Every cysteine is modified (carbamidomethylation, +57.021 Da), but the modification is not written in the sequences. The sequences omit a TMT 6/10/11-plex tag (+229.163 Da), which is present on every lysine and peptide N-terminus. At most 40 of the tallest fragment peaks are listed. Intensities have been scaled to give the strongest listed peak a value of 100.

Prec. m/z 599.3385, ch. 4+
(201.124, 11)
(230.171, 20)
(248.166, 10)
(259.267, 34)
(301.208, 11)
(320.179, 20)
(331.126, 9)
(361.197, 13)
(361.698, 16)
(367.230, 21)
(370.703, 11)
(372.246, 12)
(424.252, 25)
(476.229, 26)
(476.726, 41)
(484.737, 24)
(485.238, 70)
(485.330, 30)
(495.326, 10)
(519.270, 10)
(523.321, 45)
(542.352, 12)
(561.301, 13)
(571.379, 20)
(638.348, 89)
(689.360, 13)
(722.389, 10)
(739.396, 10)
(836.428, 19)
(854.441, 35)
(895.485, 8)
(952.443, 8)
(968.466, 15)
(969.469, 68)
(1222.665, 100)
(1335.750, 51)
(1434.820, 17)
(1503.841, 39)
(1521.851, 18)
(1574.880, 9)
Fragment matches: 230.171 cleaved tag, 301.208 b1, 561.301 y5, 689.360 y6, 895.485 b6, 1222.665 b9, 1335.750 b10, 1434.820 b11, 1503.841 b12-H2O, 1521.851 b12, 1574.880 b13-H2O
Proposed peptides: {"APPREDVIDLVSALQASIDR": "90%"}
Calculated mass: 2393.3117 Da; Organism: Bacillus subtilis; Precursor neutral mass: 2393.325 Da

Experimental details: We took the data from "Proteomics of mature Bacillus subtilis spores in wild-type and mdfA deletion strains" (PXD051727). The sample was obtained from Bacillus subtilis PY79. Sample conditions: strain: PY79; material: mature spores; extract: high pH reversed-phase peptide fraction; fraction: 5. Proteolytic enzyme: trypsin. Note that the instrument was Orbitrap Fusion.